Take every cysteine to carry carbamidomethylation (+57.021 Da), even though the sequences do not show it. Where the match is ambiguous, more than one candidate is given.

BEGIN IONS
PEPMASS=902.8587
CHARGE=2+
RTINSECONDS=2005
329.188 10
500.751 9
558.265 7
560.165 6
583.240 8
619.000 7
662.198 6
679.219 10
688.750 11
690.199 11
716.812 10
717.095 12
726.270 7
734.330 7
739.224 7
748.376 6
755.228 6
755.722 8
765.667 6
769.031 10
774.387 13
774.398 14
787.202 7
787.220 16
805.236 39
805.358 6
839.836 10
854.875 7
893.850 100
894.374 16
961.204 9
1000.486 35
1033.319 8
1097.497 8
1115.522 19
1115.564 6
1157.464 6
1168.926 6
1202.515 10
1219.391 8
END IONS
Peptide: EY(ph)WMDPEGEMKPGR
Probability correct: 0.90
Mods: phosphorylation on Y2; Molecular formula: C75H110N19O27PS2; Monoisotopic mass: 1803.6998 Da; Cleavages seen: 5 of 13; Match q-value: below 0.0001; From protein: Activated RNA polymerase II transcriptional coactivator p15 (SUB1, P53999); Location: 87-100; Species: Homo sapiens; Order taken from the database: E1-Y2, W3-M4, P6-E7, G8-K11, P12-R14
Annotated peaks: 329.188: y3 | 500.751: y9^2 | 558.265: y10^2 | 690.199: b4 | 716.812: y12^2 | 774.387: y7 | 787.220: b5-18 | 805.236: b5 | 893.850: prec-18^2 | 1000.486: y9 | 1097.497: y10-18 | 1115.522: y10

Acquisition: The sample analysed here came from Homo sapiens. Experimental condition: strain: HEK293T; material: cell lysate; extract: TiO2 phosphopeptide enrichment. For digestion, trypsin was used.